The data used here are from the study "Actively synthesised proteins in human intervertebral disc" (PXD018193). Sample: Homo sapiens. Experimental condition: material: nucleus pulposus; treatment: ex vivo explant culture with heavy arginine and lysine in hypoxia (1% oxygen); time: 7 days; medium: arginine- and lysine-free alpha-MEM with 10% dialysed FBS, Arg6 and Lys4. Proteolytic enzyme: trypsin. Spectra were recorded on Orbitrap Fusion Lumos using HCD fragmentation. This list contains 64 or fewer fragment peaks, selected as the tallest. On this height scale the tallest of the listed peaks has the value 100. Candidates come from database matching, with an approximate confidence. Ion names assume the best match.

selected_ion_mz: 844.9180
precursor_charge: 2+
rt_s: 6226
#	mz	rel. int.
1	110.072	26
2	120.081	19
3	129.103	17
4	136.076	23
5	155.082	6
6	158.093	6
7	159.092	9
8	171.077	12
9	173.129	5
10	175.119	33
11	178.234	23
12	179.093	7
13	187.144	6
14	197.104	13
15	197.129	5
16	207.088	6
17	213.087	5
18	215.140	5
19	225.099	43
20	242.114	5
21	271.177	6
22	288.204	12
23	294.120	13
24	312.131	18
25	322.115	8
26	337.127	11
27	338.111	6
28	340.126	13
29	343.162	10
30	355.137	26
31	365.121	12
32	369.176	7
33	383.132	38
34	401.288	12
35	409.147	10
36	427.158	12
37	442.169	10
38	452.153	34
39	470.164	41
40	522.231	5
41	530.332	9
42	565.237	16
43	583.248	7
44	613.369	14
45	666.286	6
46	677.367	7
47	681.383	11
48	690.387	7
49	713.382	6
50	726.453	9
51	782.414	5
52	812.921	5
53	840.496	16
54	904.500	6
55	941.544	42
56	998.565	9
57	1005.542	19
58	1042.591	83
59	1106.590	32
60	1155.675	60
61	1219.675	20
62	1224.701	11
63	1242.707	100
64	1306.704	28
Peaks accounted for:
110.072 → imm. H
158.093 → y1-NH3
175.119 → y1
271.177 → y2-NH3
288.204 → y2
294.120 → SHS-H2O internal
312.131 → SHS internal
355.137 → a3
365.121 → b3-H2O
383.132 → b3
401.288 → y3
442.169 → a4
452.153 → b4-H2O
470.164 → b4
530.332 → y4
565.237 → b5-H2O
583.248 → b5
613.369 → y5-CH4SO
666.286 → b6-H2O
677.367 → y5
713.382 → y12-H2O++
726.453 → y6-CH4SO
812.921 → parent-CH4SO++
840.496 → y7-CH4SO
904.500 → y7
941.544 → y8-CH4SO
1005.542 → y8
1042.591 → y9-CH4SO
1106.590 → y9
1155.675 → y10-CH4SO
1219.675 → y10
1242.707 → y11-CH4SO
1306.704 → y11
Best match: [Carbamyl]-DSHSLTTNIM[Oxidation]EILR, probability 85%
Mods: carbamylation on the N-terminus and oxidation on M10 | Molecular formula: C69H117N21O26S | Mass error: +0.9 ppm | Backbone bonds with an ion: 10 of 13 | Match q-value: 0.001 | Measured neutral mass: 1687.821 Da | Residues whose order the peaks leave open: D1-H3, N8-I9